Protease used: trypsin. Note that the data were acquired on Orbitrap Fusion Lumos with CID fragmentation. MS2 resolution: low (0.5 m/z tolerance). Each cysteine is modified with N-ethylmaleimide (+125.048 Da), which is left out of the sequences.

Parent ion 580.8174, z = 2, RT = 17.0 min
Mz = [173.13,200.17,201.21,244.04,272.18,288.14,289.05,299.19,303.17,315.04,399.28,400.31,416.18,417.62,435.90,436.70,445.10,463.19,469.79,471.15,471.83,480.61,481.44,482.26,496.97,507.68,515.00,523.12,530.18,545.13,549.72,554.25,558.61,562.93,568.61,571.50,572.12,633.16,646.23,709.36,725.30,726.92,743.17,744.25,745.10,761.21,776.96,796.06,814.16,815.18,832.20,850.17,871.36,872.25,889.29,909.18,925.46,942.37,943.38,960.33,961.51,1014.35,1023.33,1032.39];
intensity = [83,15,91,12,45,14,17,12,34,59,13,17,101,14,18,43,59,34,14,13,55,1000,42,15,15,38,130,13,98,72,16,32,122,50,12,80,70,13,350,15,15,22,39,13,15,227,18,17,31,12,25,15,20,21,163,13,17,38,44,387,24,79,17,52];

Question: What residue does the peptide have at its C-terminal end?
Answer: K, lysine.

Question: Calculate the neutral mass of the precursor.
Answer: By the relation M = (m/z − 1.00728) × 2, M is 1159.620 Da.

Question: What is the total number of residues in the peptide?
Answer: Length: 10 residues.

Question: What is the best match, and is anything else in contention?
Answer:
  TVAQDTELRK (secure, 99%)

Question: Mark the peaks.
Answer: {"173.13": "a2", "303.17": "y2", "416.18": "y3", "445.10": "y7++", "480.61": "y8++", "515.00": "b5", "530.18": "y9++", "545.13": "y4", "646.23": "y5", "743.17": "y6-H2O", "761.21": "y6", "872.25": "y7-NH3", "889.29": "y7", "942.37": "y8-H2O", "943.38": "y8-NH3", "960.33": "y8", "961.51": "y8 M+1", "1014.35": "b9"}

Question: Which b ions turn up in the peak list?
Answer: b5 and b9.

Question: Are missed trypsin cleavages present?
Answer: 1 found, after R9.

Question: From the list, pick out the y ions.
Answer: y2, y3, y4, y5, y6, y7, y8 and y9.